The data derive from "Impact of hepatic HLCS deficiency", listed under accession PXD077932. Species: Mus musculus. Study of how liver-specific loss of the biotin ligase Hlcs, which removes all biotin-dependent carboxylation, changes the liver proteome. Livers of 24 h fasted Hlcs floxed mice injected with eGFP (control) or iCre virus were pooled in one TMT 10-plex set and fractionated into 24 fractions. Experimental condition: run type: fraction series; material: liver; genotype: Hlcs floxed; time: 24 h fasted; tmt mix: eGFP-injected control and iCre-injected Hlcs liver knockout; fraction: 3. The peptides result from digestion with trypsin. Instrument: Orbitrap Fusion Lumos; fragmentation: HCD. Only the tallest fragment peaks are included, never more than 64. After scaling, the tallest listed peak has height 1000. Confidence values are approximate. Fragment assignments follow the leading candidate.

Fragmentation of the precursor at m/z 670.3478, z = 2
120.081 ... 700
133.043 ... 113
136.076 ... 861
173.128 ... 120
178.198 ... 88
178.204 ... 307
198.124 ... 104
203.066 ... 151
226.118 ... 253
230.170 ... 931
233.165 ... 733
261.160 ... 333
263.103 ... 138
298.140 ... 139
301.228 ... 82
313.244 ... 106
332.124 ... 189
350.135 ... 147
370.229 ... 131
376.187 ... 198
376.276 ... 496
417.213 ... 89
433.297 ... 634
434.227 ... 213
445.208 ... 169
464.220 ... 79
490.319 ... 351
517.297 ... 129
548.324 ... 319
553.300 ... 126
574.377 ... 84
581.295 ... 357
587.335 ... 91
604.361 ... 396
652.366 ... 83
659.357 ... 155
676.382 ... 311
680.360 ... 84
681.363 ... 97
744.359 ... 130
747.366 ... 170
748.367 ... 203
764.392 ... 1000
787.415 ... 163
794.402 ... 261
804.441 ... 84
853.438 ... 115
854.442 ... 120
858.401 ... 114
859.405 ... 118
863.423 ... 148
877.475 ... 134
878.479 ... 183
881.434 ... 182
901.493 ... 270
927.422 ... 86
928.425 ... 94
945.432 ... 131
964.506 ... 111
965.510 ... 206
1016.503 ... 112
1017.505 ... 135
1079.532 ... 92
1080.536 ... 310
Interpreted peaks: 376.276 y1, 490.319 y2, 604.361 y3, 764.392 y4, 877.475 y5, 964.506 y6, 1079.532 y7, 261.160 b2, 376.187 b3, 587.335 y3-NH3, 747.366 y4-NH3, 445.208 b4-H2O, 233.165 a2, 332.124 internal FDS-H2O, 350.135 internal FDS, 120.081 imm. F, 133.043 imm. C(cam), 230.170 cleaved tag
Candidates:
1. LFDSIC(+57.02)NNK(+229.16) - almost certain
Calculated monoisotopic mass: 1338.6805 Da; Matched intensity: 43%; Cleavages seen: 7 of 8; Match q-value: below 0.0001; Precursor neutral mass: 1338.681 Da; Residues whose order the peaks leave open: L1-F2